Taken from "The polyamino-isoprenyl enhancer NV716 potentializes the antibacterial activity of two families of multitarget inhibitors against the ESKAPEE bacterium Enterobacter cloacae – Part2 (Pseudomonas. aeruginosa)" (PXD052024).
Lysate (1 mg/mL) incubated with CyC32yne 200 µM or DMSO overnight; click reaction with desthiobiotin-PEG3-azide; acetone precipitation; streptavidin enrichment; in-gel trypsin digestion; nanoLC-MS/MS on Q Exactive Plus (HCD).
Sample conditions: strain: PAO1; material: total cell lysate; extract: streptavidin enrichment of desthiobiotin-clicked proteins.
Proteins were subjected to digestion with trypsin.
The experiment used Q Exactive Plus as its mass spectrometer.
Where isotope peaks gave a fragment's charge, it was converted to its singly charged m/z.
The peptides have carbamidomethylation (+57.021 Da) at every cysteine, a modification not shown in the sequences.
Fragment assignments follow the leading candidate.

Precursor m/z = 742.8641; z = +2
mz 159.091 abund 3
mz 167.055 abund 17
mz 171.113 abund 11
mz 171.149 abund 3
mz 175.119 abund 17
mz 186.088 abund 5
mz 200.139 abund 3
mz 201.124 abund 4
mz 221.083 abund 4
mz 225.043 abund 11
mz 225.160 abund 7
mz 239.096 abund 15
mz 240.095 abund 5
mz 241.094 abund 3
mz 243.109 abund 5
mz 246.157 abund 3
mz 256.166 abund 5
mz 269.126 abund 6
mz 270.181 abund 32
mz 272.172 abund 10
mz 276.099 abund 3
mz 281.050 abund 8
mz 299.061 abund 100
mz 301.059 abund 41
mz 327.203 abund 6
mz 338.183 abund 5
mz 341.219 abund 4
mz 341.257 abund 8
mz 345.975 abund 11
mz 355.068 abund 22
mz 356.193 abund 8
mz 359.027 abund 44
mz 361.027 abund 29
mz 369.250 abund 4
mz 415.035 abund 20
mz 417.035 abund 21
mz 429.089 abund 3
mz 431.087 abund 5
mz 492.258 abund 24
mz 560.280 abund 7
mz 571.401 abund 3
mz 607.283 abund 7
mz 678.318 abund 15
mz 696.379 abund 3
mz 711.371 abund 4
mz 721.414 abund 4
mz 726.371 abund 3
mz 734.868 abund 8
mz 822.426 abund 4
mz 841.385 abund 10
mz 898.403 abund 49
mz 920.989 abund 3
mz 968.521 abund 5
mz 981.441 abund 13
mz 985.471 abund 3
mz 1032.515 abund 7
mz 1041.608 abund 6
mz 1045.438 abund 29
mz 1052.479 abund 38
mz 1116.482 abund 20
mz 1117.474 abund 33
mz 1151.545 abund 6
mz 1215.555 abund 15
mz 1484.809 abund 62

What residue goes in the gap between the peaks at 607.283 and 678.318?
It works out to 71.035, which fits alanine (A) (residue mass 71.037).

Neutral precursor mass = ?
First m/z − 1.00728, then × 2: 1483.714 Da.

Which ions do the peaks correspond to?
* 175.119 = y1
* 272.172 = y2
* 492.258 = y4
* 607.283 = y5
* 678.318 = y6
* 841.385 = y7
* 898.403 = y8
* 1045.438 = y9
* 1116.482 = y10
* 1215.555 = y11
* 171.113 = b2
* 270.181 = b3
* 369.250 = b4
* 981.441 = y9-CH4SO
* 1052.479 = y10-CH4SO
* 1151.545 = y11-CH4SO
* 341.257 = a4
* 256.166 = internal GVV
* 276.099 = internal AM(ox)G
* 327.203 = internal GVVA

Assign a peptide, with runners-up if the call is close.
IGVVAM(ox)GYADGYPR (firm, 99%)

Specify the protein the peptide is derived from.
Alanine racemase, catabolic (dadX, Q9HTQ2), residues 265 to 278.

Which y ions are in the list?
y1, y2, y4, y5, y6, y7, y8, y9, y10 and y11.

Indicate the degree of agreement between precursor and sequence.
Calculated m/z 742.8638 implies an error of +0.5 ppm.

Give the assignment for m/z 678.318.
It is y6 at m/z 678.318: the last 6 residues (ADGYPR), charge 1+.